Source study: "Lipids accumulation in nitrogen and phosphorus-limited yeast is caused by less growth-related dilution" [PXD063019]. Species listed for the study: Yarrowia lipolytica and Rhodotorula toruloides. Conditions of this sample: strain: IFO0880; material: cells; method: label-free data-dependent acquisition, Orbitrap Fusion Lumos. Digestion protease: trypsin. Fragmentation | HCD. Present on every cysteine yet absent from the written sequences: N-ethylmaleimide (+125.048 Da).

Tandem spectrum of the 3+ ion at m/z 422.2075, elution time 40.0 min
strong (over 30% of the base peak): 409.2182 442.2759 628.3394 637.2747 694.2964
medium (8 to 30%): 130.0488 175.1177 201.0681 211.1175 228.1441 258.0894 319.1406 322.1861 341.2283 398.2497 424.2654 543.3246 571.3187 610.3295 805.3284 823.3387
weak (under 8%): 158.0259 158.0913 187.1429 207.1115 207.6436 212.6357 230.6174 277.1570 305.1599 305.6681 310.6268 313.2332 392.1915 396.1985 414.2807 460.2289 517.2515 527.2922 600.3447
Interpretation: ARLTEGCSFR (confident)
Formula: C53H85N17O17S
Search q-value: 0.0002
Neutral mass: 1263.601 Da
Residues whose order the peaks leave open: A1-R2
Ions assigned:
- y1-NH3, 158.0913
- y1, 175.1177
- b2-NH3, 211.1175
- b4-H2O²⁺, 212.6357
- b2, 228.1441
- b5-H2O²⁺, 277.1570
- y2-NH3, 305.1599
- b6-H2O²⁺, 305.6681
- y4-NH3²⁺, 310.6268
- a3, 313.2332
- y4²⁺, 319.1406
- y2, 322.1861
- b3, 341.2283
- y3-NH3, 392.1915
- y3, 409.2182
- a4, 414.2807
- b4-H2O, 424.2654
- b4, 442.2759
- a5, 543.3246
- b5, 571.3187
- a6, 600.3447
- b6-H2O, 610.3295
- b6, 628.3394
- y4, 637.2747
- y5, 694.2964
- y6-H2O, 805.3284
- y6, 823.3387